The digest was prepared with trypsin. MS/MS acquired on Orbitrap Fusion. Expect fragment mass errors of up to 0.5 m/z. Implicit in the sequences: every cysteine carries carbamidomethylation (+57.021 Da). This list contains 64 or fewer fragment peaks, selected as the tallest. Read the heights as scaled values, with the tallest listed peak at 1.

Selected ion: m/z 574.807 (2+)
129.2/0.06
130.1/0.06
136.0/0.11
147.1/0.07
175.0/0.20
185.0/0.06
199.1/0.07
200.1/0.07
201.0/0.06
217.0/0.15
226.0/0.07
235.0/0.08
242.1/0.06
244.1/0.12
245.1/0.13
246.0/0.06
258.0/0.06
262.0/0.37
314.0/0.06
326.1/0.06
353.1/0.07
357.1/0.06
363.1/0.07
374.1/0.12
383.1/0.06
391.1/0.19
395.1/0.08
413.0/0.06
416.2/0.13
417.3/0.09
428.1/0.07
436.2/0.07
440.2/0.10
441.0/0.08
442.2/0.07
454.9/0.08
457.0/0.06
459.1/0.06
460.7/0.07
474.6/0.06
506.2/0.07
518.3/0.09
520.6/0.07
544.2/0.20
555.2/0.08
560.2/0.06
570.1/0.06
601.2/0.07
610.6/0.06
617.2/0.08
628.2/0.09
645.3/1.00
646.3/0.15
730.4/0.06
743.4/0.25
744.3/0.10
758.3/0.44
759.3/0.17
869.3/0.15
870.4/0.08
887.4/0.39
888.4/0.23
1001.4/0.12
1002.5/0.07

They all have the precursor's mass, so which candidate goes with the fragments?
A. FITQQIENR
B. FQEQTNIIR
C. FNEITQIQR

Option C, FNEITQIQR.

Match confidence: confident, 99%
Marked peaks:
* 175.0 = y1
* 244.1 = b2-H2O
* 245.1 = b2-NH3
* 262.0 = b2
* 363.1 = a3
* 374.1 = b3-NH3
* 391.1 = b3
* 416.2 = y3
* 544.2 = y4
* 628.2 = y5-NH3
* 645.3 = y5
* 646.3 = y5 13C
* 758.3 = y6
* 759.3 = y6 13C
* 869.3 = y7-H2O
* 887.4 = y7
* 888.4 = y7 13C
* 1001.4 = y8
* 1002.5 = y8 13C